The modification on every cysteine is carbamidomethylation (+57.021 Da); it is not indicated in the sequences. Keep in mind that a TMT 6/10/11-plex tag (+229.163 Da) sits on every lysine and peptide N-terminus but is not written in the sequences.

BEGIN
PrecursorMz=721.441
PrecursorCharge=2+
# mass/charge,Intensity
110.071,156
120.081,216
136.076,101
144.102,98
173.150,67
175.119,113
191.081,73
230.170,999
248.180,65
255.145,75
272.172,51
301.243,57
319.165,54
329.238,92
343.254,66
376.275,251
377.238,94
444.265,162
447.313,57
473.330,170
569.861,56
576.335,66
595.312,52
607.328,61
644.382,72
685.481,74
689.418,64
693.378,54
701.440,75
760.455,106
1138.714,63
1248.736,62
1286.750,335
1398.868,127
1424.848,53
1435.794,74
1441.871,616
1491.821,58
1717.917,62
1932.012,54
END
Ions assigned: y1+ at 175.119, y2+ at 272.172, b1+ at 377.238, b3+ at 576.335, b4+ at 689.418, b5+ at 760.455, y2-NH3+ at 255.145, parent+ at 1441.871, imm. F at 120.081, whole tag at 230.170
Peptide: FQAIAPLTVPR - 99%
Molecular formula: C65[13C]4H113N16[15N]O16 | Monoisotopic mass: 1440.8656 Da | Explained intensity: 46% | Cleavages seen: 6 of 10 | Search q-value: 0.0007 | Protein: Membrane-associated phosphatidylinositol transfer protein 1 (PITPNM1, O00562) | Taxon: Homo sapiens | Precursor neutral mass: 1440.867 Da

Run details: Species: Homo sapiens. Conditions of this sample: material: esophageal biopsy; multiplexed: Barrett's esophagus, paired adjacent normal and non-Barrett's control biopsies. The protease here was trypsin. Run on Q Exactive HF-X. Fragments with a clear isotope pattern were recalculated as singly charged ions.